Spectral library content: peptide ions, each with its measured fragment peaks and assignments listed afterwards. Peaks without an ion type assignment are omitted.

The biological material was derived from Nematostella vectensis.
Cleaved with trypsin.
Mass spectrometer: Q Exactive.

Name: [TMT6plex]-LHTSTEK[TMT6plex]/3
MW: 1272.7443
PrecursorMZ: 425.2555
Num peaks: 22
102.055 45 E immonium
110.071 593 H immonium
161.091 93 int. TS-CO
171.076 137 int. TS-H2O
189.086 57 int. TS
230.169 443 intact tag
315.258 176 a1
343.253 621 b1
376.274 521 y1
452.317 882 a2
480.312 999 b2
487.306 155 y2-H2O
505.317 392 y2
553.364 131 a3
563.348 299 b3-H2O
581.359 228 b3
606.364 379 y3
650.380 215 b4-H2O
668.391 45 b4
693.395 248 y4
751.432 40 b5-H2O
794.442 40 y5
P(correct): 0.99

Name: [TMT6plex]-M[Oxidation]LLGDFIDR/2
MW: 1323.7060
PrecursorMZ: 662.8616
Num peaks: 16
112.087 79 R-NH3 immonium
120.081 321 F immonium
158.092 116 y1-NH3
175.118 999 y1
230.169 451 intact tag
273.118 130 y2-NH3
426.290 117 b2-CH4SO
539.374 94 b3-CH4SO
550.297 503 y4
711.421 537 b5-CH4SO
722.343 100 y6
775.419 58 b5
835.426 73 y7
858.489 203 b6-CH4SO
948.512 119 y8
1086.601 221 b8-CH4SO
P(correct): 0.99

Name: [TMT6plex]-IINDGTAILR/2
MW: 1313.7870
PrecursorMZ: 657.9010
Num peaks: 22
112.087 69 R-NH3 immonium
158.092 116 y1-NH3
175.118 945 y1
230.169 999 intact tag
271.175 201 y2-NH3
288.202 77 y2
315.258 415 a1
343.253 567 b1
456.337 190 b2
570.379 100 b3
630.392 991 y6
685.405 471 b4
742.426 99 b5
745.417 77 y7
825.464 223 b6-H2O
843.474 304 b6
859.460 221 y8
886.517 59 a7
896.501 63 b7-H2O
914.510 542 b7
972.543 527 y9
1027.594 216 b8
P(correct): 0.99

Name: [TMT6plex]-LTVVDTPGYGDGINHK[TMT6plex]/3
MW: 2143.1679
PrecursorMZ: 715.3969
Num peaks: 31
110.071 259 H immonium
136.075 605 Y immonium
155.081 199 int. PG
215.102 81 int. VD
230.169 808 intact tag
315.258 142 a1
343.253 273 b1
376.275 805 y1
444.301 247 b2
490.192 166 int. PGYGD
513.333 714 y2
515.374 72 a3
543.368 481 b3
610.349 223 y3-NH3
627.375 740 y3
642.437 329 b4
740.458 85 y4
757.463 999 b5
780.454 93 y5-NH3
797.480 481 y5
830.517 74 a6
840.500 111 b6-H2O
858.511 566 b6
912.505 99 y6
952.500 66 y7-NH3
969.529 287 y7
1012.584 186 b8
1132.590 85 y8
1189.611 111 y9
1286.665 309 y10
1387.710 73 y11
P(correct): 0.99

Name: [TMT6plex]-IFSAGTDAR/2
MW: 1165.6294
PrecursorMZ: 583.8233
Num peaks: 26
112.087 36 R-NH3 immonium
120.081 15 F immonium
158.092 82 y1-NH3
175.118 207 y1
229.129 77 y2-NH3
230.169 357 intact tag
246.155 999 y2
315.258 129 a1
343.253 182 b1
344.155 17 y3-NH3
462.326 16 a2
490.321 90 b2
549.358 14 a3
559.342 16 b3-H2O
574.814 16 parent-H2O++
577.353 78 b3
590.287 17 y6
620.395 18 a4
648.390 63 b4
677.319 35 y7
705.411 62 b5
778.463 18 a6
806.456 28 b6
824.386 112 y8
903.475 16 b7-H2O
921.485 251 b7
P(correct): 0.99